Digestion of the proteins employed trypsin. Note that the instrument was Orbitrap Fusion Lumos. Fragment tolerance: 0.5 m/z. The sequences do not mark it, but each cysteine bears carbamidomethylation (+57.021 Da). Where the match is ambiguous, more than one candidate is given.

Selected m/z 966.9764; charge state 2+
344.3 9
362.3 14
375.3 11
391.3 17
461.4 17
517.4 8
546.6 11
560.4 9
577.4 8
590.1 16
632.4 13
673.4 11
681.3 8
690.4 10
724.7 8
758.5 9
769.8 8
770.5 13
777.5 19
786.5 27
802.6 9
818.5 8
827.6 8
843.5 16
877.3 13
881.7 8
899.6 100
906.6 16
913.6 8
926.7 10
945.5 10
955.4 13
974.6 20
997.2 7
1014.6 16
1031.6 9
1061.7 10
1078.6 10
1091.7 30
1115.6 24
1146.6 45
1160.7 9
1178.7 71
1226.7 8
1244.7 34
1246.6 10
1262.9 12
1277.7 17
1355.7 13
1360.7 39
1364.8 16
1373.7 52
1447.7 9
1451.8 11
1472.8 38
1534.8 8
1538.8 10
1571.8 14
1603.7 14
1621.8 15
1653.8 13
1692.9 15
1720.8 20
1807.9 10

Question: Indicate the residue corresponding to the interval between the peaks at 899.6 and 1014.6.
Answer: The match is aspartate (D): gap 115.0, residue mass 115.0.

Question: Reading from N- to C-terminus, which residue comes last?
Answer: Lysine, i.e. K.

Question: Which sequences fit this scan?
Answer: ITM[Oxidation]VVEETDPGIDQIEK
Assignment confidence: 99%

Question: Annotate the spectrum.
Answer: 344.3 -> b3-18, 362.3 -> b3, 461.4 -> b4, 517.4 -> y4, 560.4 -> b5, 632.4 -> y5, 786.5 -> y14^2+, 802.6 -> y7, 818.5 -> b7, 881.7 -> y8-18, 899.6 -> y8, 1014.6 -> y9, 1115.6 -> y10, 1244.7 -> y11, 1355.7 -> y12-18, 1373.7 -> y12, 1472.8 -> y13, 1571.8 -> y14

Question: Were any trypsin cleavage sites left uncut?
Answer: Missed cleavages: none.

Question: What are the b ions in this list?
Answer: b3, b4, b5 and b7.

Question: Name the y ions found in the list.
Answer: y4, y5, y7, y8, y9, y10, y11, y12, y13 and y14.